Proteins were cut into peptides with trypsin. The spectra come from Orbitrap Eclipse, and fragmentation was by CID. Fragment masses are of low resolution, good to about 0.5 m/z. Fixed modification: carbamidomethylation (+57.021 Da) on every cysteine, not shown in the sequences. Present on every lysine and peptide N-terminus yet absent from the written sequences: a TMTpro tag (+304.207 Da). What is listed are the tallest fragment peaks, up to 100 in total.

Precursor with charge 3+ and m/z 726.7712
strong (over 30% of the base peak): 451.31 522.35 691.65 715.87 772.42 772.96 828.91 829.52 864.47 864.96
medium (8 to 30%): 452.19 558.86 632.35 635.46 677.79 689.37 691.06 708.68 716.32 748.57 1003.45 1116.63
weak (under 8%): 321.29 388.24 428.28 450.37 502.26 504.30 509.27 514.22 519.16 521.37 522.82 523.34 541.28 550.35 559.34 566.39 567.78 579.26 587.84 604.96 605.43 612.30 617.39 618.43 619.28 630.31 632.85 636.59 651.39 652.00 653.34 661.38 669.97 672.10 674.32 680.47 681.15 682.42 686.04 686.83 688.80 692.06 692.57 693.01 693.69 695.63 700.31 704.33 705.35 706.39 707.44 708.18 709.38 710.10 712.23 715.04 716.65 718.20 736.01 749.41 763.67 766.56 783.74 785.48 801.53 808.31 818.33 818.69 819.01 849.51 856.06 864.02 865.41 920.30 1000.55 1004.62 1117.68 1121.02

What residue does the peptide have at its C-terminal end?
It is lysine (K).

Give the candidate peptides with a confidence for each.
TLADNLAIGQELLAK
Chance of being right: 99%
Other possibilities: none in contention

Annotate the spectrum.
{"y1": 451.31, "y1+i": 452.19, "y2": 522.35, "b8²⁺": 558.86, "y3": 635.46, "y3+i": 636.59, "b4": 705.35, "b11²⁺": 715.87, "y4": 748.57, "y4+i": 749.41, "b12²⁺": 772.42, "b13²⁺": 828.91, "b14²⁺": 864.47, "b7": 1003.45, "b7+i": 1004.62, "b8": 1116.63, "b8+i": 1117.68}

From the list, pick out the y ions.
y1, y2, y3 and y4.